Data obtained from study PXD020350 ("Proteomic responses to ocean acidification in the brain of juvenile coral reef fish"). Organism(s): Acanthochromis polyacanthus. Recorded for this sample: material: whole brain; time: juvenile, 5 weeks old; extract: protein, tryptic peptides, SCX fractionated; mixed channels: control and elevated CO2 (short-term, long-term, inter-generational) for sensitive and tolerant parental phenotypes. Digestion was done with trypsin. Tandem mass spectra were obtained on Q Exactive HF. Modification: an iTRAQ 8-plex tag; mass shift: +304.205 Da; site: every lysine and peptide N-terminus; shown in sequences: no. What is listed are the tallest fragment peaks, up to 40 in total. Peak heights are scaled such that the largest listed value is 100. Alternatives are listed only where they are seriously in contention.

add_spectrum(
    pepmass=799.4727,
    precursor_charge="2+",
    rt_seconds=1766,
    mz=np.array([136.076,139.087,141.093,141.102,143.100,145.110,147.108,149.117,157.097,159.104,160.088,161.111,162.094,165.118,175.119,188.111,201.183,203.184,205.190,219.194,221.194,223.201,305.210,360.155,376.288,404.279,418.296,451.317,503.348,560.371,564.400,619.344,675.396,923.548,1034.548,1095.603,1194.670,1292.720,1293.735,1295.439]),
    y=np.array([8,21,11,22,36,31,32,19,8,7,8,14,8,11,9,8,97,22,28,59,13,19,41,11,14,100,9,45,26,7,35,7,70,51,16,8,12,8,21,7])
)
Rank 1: VVGDPFDLK
Confidence: high
Modified residues: only the fixed ones | Calculated mass: 1596.9337 Da | Precursor mass error: -1.8 ppm | Intensity explained: 45% | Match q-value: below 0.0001 | Source protein: aldehyde dehydrogenase (NAD(+)) (A0A3Q1GLJ6) | Taxon: Acanthochromis polyacanthus | Neutral mass: 1596.931 Da
Ions assigned: 305.210: intact tag, 360.155: int(DPF), 376.288: a1, 404.279: b1, 451.317: y1, 503.348: b2, 560.371: b3, 564.400: y2, 675.396: b4, 923.548: y5, 1034.548: b7, 1095.603: y7, 1194.670: y8